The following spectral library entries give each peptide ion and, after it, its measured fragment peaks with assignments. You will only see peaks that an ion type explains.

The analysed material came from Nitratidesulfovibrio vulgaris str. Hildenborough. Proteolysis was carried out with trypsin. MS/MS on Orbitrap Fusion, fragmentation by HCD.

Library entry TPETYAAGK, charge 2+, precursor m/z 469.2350
{102.055, 112} [E immonium]; {129.103, 204} [y1-H2O]; {136.076, 496} [Y immonium];
{147.113, 144} [y1]; {171.113, 419} [a2]; {199.108, 501} [b2];
{204.135, 576} [y2]; {227.103, 226} [internal-PE]; {237.125, 126} [internal-TY-CO];
{265.121, 136} [internal-TY]; {275.173, 635} [y3]; {346.210, 217} [y4];
{409.708, 449} [y8-H2O 2+]; {418.713, 847} [y8 2+]; {509.276, 301} [y5];
{610.321, 999} [y6]; {721.357, 161} [y7-H2O]; {739.366, 887} [y7];
{836.419, 144} [y8]
Probability correct: 0.99

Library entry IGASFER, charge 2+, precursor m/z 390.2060
{112.087, 12} [R-NH3 immonium]; {120.081, 129} [F immonium]; {143.118, 53} [a2];
{158.093, 41} [y1-NH3]; {171.114, 181} [b2]; {175.120, 276} [y1];
{207.113, 39} [internal-SF-CO]; {216.099, 36} [internal-GAS]; {235.109, 193} [internal-SF];
{249.124, 11} [internal-FE-CO]; {277.119, 38} [internal-FE]; {287.136, 85} [y2-NH3];
{304.163, 45} [y2]; {434.205, 52} [y3-NH3]; {451.231, 73} [y3];
{521.238, 37} [y4-NH3]; {538.265, 135} [y4]; {609.301, 205} [y5];
{648.313, 49} [y6-H2O]; {649.300, 43} [y6-NH3]; {666.324, 999} [y6]
Probability correct: 0.99